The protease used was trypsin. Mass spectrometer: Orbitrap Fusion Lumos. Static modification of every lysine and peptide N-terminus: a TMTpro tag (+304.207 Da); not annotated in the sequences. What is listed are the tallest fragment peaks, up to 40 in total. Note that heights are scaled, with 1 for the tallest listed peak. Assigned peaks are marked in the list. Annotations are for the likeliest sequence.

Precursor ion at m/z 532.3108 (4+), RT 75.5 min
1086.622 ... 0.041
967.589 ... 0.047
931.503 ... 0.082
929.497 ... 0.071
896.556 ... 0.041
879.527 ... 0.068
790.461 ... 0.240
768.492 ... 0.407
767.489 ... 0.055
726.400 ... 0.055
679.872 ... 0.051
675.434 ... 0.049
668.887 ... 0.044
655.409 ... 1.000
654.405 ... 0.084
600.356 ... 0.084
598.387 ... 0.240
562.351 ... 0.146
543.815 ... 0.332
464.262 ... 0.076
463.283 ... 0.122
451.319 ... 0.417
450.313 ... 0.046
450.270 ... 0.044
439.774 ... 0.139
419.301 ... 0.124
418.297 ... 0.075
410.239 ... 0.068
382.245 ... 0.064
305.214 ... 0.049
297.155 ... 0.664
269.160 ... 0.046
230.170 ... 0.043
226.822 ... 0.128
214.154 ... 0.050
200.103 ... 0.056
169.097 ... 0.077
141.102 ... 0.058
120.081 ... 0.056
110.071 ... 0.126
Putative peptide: unknown
Precursor neutral mass: 2125.214 Da